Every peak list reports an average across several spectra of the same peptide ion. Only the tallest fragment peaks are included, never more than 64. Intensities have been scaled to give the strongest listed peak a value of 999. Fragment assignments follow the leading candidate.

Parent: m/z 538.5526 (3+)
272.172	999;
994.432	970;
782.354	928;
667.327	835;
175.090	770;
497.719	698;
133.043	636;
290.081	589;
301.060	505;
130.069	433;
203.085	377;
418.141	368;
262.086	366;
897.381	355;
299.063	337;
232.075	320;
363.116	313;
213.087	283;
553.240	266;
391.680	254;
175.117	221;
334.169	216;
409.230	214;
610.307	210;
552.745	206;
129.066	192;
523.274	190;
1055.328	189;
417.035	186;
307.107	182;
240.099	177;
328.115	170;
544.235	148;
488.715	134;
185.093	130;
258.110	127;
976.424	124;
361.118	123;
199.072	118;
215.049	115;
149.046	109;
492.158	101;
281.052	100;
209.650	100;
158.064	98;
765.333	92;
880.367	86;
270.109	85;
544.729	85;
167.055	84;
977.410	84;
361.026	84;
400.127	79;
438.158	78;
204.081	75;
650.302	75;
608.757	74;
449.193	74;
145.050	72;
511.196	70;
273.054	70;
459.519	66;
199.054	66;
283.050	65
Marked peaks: y1 at 175.117; y2 at 272.172; y3 at 409.230; y4 at 523.274; y5 at 610.307; y6 at 667.327; y6++ at 334.169; y7 at 782.354; y7++ at 391.680; y8 at 897.381; y8++ at 449.193; y9 at 994.432; y9++ at 497.719; b2 at 203.085; b3 at 363.116; b4 at 492.158; y6-NH3 at 650.302; y7-NH3 at 765.333; y9-H2O at 976.424; y9-NH3 at 977.410; y9-H2O++ at 488.715; y10-H2O++ at 552.745; y10-NH3++ at 553.240; a2 at 175.090; PD-CO internal at 185.093; AC(+57.02)-CO internal at 204.081; PD internal at 213.087; AC(+57.02) internal at 232.075; EQ-H2O internal at 240.099; EQ internal at 258.110; C(+57.02)E-CO internal at 262.086; C(+57.02)E internal at 290.081; PDN(+0.98) internal at 328.115; AC(+57.02)E internal at 361.118; C(+57.02)EQ-H2O internal at 400.127; C(+57.02)EQ internal at 418.141; Imm-C(cam) at 133.043
Best hit: MAC(+57.02)EQPDN(+0.98)GSNHPR, 0.99
Modifications: carbamidomethylation on C3 and deamidation on N8; Backbone bonds with an ion: 12 of 13; Stretches of unproven order: M1-A2

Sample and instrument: The sample was prepared from Escherichia coli. Fragmentation was carried out by HCD.